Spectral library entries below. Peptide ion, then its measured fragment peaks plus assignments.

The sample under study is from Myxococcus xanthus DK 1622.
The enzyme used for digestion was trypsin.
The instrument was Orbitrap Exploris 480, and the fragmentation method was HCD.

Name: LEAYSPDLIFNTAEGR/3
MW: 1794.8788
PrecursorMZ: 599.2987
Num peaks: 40
262.120 7 internal-FN
300.120 7 internal-SPD
314.172 14 b3
326.169 12 internal-PDL
341.219 9
361.184 16 y3
389.182 8 y7-NH3²⁺
413.202 6 internal-SPDL
432.221 26 y4
510.260 7
526.284 7
533.270 27 y5
564.273 9 b5
629.303 13 y6-H2O
630.287 15 y6-NH3
631.349 7
647.310 60 y6
685.328 13
704.328 7
704.831 8
708.363 11
722.354 8
726.373 7
753.864 12
763.904 7
776.353 34 b7
782.495 8
784.386 15
794.379 100 y7
803.395 8
809.402 7
810.402 10
871.420 7 b8-H2O
889.430 27 b8
896.439 11
897.442 15
907.465 16 y8
1002.523 7 b9
1019.516 8
1020.536 7 y9
Confidence: high

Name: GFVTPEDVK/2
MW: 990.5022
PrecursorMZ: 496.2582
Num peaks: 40
259.146 3
272.161 21
294.156 3 y5²⁺
296.197 14
304.165 8 b3
323.209 2
324.191 16
342.131 13 internal-PED
354.706 5
361.211 6 y3
369.222 3
381.216 5
396.188 11
405.214 4 b4
407.230 100
413.205 4
425.241 18
432.225 3
441.200 6 internal-PEDV
443.179 7 internal-TPED
450.273 7
451.270 3
478.279 9
524.237 3
542.245 5
547.251 5
569.293 3 y5-H2O
586.294 2
587.304 46 y5
644.325 3
670.345 4 y6-H2O
671.370 2
688.352 37 y6
694.314 5
699.380 5
708.403 5
769.402 4 y7-H2O
787.419 22 y7
791.375 4
819.453 2
Confidence: high

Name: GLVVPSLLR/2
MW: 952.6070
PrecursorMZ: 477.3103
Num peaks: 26
265.156 2
270.144 2
270.181 41 b3
279.170 3
288.201 1 y2
293.190 16 y5²⁺
298.174 2 internal-PSL
313.703 2
341.255 3 a4
342.725 2 y6²⁺
346.210 1
369.252 2 b4
388.938 1
411.263 1 internal-PSLL
468.226 1
468.307 1 p-H2O²⁺
488.322 4 y4
529.346 2
567.362 2 y5-H2O
568.354 4
585.372 100 y5
623.813 2
626.396 11
684.441 27 y6
739.489 3
783.510 15 y7
Confidence: high

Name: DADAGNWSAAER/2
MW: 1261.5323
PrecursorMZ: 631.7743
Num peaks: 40
302.098 80 b3
373.133 13 b4
375.198 14 y3
446.234 21 y4
483.235 14
507.231 22
514.732 30
515.232 97
521.243 16
525.253 13
530.223 24 y10-NH3²⁺
533.267 73 y5
544.207 12
560.233 12
590.266 19
590.776 12
600.307 23
603.319 13
613.294 21
622.268 22
622.776 33
685.292 16
717.375 77
719.351 69 y6
720.341 20
739.255 20
791.439 16
816.332 27
833.379 44
890.410 100 y8
916.408 14
947.527 13
961.448 43 y9
965.465 15
1012.460 31
1013.463 68
1028.459 14
1029.461 36
1049.508 12
1076.474 40 y10
Confidence: high